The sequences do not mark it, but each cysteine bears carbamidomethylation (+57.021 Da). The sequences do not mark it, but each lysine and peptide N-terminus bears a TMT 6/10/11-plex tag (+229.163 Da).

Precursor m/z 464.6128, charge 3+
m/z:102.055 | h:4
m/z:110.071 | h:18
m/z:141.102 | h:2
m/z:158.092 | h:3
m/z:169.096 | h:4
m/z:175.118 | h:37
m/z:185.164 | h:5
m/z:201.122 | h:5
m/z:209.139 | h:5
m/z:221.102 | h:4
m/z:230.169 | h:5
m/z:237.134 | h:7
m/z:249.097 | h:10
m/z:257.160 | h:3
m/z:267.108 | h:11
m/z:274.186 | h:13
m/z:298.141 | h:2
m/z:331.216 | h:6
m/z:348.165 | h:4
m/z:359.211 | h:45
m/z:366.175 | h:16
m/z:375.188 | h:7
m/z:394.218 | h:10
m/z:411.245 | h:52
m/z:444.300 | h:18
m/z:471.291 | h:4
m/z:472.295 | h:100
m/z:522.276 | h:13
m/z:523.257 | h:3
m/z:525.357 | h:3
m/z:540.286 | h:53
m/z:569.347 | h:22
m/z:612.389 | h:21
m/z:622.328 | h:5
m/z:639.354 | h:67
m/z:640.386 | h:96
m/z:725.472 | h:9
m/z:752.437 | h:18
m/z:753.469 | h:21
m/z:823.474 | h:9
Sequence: EIPAIVEHVR [99%]
Formula: C60[13C]4H107N16[15N]O17
Explained intensity: 96%
Bonds covered: 9 of 9
Source protein: Staphylococcal nuclease domain-containing protein 1 (NEMVEDRAFT_v1g183195, A7RXU0)
Residues: 184-193
Neutral mass: 1390.817 Da
Stretches of unproven order: none
Assigned peaks:
ion	m/z
y1	175.12
y2	274.19
y3	411.25
y4	540.29
y5	639.35
y6	752.44
y7	823.47
b1	359.21
b2	472.30
b3	569.35
b4	640.39
b5	753.47
y1-NH3	158.09
y2-NH3	257.16
y3-NH3	394.22
y4-H2O	522.28
y4-NH3	523.26
y5-NH3	622.33
a1	331.22
a2	444.30
a4	612.39
a5	725.47
internal PA-CO	141.10
internal PA	169.10
internal HV-CO	209.14
internal HV	237.13
internal EH-H2O	249.10
internal EH	267.11
internal VEH-H2O	348.17
internal VEH	366.18
E immonium	102.06
H immonium	110.07
intact tag	230.17

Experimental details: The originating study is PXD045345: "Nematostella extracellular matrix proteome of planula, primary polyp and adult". Species of origin: Nematostella vectensis. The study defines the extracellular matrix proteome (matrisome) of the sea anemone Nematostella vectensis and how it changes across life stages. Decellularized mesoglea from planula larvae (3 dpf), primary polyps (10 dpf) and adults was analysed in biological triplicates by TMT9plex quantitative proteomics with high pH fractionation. The sample: material: decellularized mesoglea (extracellular matrix). Peptides were produced with trypsin as the protease. Recorded on Q Exactive.